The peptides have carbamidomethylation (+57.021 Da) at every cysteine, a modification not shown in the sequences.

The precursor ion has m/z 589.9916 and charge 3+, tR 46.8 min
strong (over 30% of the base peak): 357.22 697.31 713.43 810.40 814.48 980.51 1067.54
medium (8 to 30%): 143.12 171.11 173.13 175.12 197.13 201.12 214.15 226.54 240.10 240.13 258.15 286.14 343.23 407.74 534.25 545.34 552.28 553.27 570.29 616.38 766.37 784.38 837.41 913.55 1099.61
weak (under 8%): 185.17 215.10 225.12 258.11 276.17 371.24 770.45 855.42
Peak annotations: y1 +R 175.12, y4 +EIK 545.34, y5 +A 616.38, y6 +P 713.43, y6²⁺ 357.22, y7 +T 814.48, y7²⁺ 407.74, y8 +V 913.55, y10 +DA 1099.61, b5 570.29, b7 +VD 784.38, b8 +A 855.42, b2-NH3 225.12, b5-H2O 552.28, b5-NH3 553.27, b7-H2O 766.37, b8-H2O 837.41, a2 214.15, int AV-CO 143.12, int AV 171.11, int VD 215.10, int EQ-H2O 240.10, int EQ 258.11, int AVD 286.14
What it could be:
1) QLEQAVDAVTPAEIKR - very high
Modified residues: none; Formula: C76H130N22O26; Theoretical neutral mass: 1766.9527 Da; Error: +0.2 ppm; Measured neutral mass: 1766.953 Da; Residues whose order the peaks leave open: Q1-A5, E13-K15
Probably mixed in: ISGLIYEETR (2+), giving b2 201.12, b3 258.15, y2 276.17, y4 534.25, y5 697.31, y6 810.40, y8 980.51, y9 1067.54

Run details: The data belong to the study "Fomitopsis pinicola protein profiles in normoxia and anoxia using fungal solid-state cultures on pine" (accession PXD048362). Species of origin: Fomitopsis pinicola. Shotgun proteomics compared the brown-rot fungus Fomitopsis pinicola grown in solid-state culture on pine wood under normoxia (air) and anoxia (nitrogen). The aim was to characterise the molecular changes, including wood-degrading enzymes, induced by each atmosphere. Proteins were cut into peptides with trypsin. Instrument | Orbitrap Exploris 480.